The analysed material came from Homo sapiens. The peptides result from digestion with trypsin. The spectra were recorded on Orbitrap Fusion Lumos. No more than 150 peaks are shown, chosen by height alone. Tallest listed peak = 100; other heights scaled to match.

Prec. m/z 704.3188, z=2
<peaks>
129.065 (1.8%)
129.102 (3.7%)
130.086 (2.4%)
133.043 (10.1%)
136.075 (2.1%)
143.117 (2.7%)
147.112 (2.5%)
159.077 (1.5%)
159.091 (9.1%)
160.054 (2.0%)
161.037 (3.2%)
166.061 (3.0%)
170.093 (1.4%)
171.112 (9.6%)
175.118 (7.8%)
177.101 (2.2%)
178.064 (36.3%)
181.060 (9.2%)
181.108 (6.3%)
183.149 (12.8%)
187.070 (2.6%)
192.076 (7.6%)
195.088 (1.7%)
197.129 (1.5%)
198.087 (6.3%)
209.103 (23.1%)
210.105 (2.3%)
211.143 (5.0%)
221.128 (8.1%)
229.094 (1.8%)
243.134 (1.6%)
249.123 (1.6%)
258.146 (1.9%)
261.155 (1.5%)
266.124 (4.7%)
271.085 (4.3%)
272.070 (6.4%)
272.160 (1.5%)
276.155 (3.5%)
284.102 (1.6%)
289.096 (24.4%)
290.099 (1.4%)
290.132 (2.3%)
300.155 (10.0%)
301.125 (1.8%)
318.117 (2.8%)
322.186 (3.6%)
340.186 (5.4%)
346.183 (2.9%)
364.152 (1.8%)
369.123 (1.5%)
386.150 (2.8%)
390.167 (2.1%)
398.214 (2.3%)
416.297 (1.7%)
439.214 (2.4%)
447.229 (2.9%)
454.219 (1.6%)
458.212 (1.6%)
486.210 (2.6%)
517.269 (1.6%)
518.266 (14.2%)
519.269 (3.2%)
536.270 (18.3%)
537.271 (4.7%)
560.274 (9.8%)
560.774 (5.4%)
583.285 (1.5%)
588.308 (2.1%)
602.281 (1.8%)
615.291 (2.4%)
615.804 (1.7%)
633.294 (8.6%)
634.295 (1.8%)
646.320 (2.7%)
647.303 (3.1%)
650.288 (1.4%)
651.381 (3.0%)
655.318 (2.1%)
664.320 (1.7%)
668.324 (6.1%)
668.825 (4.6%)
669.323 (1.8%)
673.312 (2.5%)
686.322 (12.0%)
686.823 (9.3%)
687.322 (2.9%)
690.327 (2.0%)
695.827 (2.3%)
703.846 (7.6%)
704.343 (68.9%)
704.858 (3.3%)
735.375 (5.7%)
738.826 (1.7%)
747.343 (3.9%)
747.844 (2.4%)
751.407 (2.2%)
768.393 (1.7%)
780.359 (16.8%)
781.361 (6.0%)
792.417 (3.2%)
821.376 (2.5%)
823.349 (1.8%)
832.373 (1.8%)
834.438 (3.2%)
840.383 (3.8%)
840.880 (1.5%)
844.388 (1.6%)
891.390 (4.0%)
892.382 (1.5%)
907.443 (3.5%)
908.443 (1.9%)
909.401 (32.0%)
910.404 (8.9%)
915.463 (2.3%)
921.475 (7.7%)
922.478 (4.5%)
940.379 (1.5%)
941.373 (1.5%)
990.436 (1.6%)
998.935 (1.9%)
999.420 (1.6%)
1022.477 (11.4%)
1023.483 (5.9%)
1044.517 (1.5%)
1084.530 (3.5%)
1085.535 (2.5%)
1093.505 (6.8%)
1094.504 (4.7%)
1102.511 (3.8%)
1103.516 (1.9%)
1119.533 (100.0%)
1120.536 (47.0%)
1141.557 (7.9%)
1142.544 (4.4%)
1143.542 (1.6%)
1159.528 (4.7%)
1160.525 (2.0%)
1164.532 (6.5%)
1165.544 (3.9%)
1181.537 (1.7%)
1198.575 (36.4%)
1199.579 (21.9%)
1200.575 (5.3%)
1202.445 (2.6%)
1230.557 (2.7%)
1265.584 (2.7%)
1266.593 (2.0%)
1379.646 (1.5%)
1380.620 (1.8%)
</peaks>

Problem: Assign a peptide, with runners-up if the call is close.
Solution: C(cam)QPIEFDATGNR
Match confidence: 0.99

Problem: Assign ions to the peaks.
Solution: 133.043 -> a1, 175.118 -> y1, 271.085 -> b2-H2O, 272.070 -> b2-NH3, 289.096 -> b2, 290.099 -> b2 isotope, 340.186 -> int PIE, 346.183 -> y3, 369.123 -> b3-NH3, 386.150 -> b3, 447.229 -> y4, 518.266 -> y5, 519.269 -> y5 isotope, 560.274 -> y10 2+, 560.774 -> y10 2+ isotope, 602.281 -> int PIEFD, 615.291 -> y6-H2O, 633.294 -> y6, 634.295 -> y6 isotope, 780.359 -> y7, 781.361 -> y7 isotope, 891.390 -> y8-H2O, 892.382 -> y8-NH3, 909.401 -> y8, 910.404 -> y8 isotope, 1022.477 -> y9, 1023.483 -> y9 isotope, 1102.511 -> y10-NH3, 1103.516 -> y10-NH3 isotope, 1119.533 -> y10, 1120.536 -> y10 isotope, 1230.557 -> y11-NH3
Looks chimeric with: LGEMWNNTAADDKQPYEK/3 at m/z 703.99, with 147.112 -> y1, 171.112 -> b2, 276.155 -> y2, 300.155 -> b3, 439.214 -> y3, 536.270 -> y4, 792.417 -> y6, 907.443 -> y7, 1093.505 -> y9, 1379.646 -> y12